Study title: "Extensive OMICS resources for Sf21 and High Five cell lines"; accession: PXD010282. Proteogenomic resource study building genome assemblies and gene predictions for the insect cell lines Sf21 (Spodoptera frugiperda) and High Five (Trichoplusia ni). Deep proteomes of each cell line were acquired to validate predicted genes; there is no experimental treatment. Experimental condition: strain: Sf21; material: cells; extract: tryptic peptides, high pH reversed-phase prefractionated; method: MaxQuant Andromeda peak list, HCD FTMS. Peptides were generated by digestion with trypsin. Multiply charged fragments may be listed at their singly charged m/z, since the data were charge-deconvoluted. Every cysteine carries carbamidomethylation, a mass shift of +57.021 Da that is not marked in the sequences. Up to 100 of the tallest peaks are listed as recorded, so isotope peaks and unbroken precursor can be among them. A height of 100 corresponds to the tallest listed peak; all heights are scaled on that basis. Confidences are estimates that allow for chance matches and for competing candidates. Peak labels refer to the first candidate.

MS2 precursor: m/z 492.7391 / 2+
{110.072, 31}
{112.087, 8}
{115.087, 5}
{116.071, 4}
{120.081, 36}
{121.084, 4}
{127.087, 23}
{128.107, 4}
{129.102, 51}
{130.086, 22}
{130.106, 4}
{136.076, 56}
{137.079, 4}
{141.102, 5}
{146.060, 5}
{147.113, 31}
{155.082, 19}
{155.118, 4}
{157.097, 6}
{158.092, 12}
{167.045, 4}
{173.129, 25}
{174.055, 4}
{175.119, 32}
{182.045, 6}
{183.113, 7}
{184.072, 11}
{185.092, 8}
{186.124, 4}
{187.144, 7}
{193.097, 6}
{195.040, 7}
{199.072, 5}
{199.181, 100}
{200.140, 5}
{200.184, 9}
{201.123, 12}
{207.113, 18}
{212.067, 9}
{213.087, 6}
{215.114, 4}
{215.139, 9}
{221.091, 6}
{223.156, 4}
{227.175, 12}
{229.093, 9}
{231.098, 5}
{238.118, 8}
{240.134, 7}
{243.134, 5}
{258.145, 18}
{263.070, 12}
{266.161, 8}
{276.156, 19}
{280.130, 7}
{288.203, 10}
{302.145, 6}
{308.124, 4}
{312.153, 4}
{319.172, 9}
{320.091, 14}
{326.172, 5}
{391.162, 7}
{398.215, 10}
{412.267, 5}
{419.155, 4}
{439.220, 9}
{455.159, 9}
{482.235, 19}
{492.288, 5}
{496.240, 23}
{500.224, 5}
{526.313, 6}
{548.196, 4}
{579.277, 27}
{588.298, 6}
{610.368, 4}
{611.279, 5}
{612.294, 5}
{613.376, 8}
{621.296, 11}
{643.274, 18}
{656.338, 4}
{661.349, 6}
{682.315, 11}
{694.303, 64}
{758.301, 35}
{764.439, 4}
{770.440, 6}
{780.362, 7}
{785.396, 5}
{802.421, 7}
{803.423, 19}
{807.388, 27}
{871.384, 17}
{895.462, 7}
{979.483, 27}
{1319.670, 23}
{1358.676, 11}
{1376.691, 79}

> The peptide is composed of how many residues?
It has 8 residues.

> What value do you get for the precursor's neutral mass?
The calculation (m/z − 1.00728) × 2 returns 983.464 Da.

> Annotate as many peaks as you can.
199.181 is a2, 694.303 is y6-CH4SO, 136.076 is immonium Y, 129.102 is y1-H2O, 758.301 is y6, 147.113 is y1, 579.277 is y5-CH4SO, 807.388 is y7-CH4SO, 496.240 is y4, 130.086 is y1-NH3, 276.156 is y2, 643.274 is y5, 258.145 is y2-H2O, 871.384 is y7, 320.091 is internal-DM[Oxidation]G, 227.175 is b2, 200.184 is a2 13C, 439.220 is y3, 137.079 is immonium Y 13C, 130.106 is y1-H2O 13C

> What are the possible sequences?
LLDM[Oxidation]GYEK
Conf.: high